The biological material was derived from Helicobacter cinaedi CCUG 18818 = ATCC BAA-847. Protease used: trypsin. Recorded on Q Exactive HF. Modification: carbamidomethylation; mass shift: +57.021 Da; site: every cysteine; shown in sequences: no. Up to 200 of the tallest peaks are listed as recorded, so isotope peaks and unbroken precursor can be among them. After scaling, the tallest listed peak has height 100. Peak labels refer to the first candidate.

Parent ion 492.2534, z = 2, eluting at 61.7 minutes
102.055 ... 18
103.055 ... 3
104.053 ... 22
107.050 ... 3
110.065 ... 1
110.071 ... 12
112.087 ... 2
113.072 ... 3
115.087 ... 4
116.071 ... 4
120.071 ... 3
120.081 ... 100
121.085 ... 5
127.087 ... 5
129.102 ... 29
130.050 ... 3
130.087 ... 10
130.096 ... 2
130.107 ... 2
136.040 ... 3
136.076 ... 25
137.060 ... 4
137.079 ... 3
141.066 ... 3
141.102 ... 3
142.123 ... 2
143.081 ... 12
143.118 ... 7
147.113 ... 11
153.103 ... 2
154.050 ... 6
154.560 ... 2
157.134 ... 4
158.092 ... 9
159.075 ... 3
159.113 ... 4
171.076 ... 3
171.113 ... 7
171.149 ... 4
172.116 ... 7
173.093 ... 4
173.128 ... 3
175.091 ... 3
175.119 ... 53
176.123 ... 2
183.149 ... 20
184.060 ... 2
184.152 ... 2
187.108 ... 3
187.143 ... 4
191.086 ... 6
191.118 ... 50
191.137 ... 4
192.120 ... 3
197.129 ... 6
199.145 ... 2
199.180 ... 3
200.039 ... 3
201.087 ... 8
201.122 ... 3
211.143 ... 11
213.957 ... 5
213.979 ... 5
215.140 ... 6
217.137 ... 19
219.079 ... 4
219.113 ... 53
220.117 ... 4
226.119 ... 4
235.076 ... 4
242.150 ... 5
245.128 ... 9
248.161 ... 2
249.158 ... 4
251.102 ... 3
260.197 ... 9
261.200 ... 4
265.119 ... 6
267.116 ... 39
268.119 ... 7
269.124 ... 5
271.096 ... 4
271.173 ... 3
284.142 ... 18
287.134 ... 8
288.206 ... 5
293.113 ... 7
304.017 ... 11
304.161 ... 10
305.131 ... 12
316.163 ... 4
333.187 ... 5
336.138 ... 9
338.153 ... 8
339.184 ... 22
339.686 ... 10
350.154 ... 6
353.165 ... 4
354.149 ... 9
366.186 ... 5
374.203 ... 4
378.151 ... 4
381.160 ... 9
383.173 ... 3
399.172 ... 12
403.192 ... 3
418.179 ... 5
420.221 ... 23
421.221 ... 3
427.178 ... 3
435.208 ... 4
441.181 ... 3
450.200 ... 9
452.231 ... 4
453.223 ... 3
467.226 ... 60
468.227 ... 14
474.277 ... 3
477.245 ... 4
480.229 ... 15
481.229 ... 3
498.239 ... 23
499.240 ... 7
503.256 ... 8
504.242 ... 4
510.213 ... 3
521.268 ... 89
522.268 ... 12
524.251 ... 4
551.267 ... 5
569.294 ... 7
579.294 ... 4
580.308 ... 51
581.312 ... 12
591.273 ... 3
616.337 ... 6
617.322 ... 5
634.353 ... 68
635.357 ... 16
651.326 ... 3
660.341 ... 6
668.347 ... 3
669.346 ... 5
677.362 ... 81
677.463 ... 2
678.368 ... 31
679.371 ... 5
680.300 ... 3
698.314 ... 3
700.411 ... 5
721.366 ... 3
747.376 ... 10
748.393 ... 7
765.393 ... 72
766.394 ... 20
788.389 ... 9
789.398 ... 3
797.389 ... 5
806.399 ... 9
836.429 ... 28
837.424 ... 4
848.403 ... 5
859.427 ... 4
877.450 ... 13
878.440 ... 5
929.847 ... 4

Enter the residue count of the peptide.
Number of residues: 9.

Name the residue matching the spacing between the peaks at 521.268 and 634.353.
The interval measures 113.085 and matches leucine or isoleucine (L/I), residue mass 113.084.

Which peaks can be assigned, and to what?
y1+ +R 175.119, y3+ +AS 333.187, y4+ +S 420.221, y5+ +T 521.268, y6+ +L 634.353, y7+ +M 765.393, y8+ +A 836.429, b2+ +FA 219.113, b3+ +M 350.154, y1-NH3+ 158.092, y2-NH3+ 245.128, y3-NH3+ 316.163, y4-NH3+ 403.192, y5-H2O+ 503.256, y5-NH3+ 504.242, y6-H2O+ 616.337, y6-NH3+ 617.322, y7-H2O+ 747.376, a2+ 191.118, int. SA-H2O 141.066, int. SA 159.075, int. LT-CO 187.143, int. LT-H2O 197.129, int. LT 215.140, immonium M 104.053, immonium R-NH3 112.087, immonium F 120.081, immonium F isotope 121.085, y1+ isotope 176.123, a2+ isotope 192.120, b2+ isotope 220.117, y4+ isotope 421.221, y5+ isotope 522.268, y6+ isotope 635.357, y7+ isotope 766.394

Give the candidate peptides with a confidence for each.
  FAMLTSASR - very strong

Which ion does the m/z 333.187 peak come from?
The peak at m/z 333.187 is assigned to y3+, which represents the last 3 residues (ASR), charge 1+.